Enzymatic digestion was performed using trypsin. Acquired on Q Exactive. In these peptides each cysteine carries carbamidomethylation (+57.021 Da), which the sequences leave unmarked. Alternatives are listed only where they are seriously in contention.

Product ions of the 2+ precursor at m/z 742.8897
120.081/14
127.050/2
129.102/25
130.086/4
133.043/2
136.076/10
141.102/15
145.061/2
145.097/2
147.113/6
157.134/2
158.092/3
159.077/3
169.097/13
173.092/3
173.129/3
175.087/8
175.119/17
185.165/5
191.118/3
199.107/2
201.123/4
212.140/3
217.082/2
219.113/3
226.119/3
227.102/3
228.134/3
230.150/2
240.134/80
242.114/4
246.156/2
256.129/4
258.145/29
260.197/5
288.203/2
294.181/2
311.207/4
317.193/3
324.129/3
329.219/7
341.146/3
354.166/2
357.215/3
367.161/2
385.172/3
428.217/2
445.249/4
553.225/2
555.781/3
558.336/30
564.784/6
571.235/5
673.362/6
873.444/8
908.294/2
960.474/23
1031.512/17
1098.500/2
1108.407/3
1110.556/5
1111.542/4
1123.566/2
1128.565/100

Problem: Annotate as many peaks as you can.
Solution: 175.119: y1 +R, 246.156: y2 +A, 317.193: y3 +A, 445.249: y4 +Q, 558.336: y5 +L, 673.362: y6 +N[Deamidated], 873.444: y8 +EA, 960.474: y9 +S, 1031.512: y10 +A, 1128.565: y11 +P, 564.784: y11^2, 145.061: b2 +GS, 258.145: b3 +L, 357.215: b4 +V, 158.092: y1-17, 1110.556: y11-18, 1111.542: y11-17, 555.781: y11-18^2, 127.050: b2-18, 240.134: b3-18, 230.150: a3, 329.219: a4, 141.102: int. PA-28, 159.077: int. AS, 169.097: int. PA, 173.129: int. SL-28, 201.123: int. SL, 217.082: int. SE, 256.129: int. PAS, 385.172: int. PASE, 571.235: int. PASEAN[Deamidated]

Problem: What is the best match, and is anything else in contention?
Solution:
1. GSLVPASEAN[Deamidated]LQAAR, very strong

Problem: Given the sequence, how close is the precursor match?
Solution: theoretical_mz=742.8888; error=+1.2 ppm.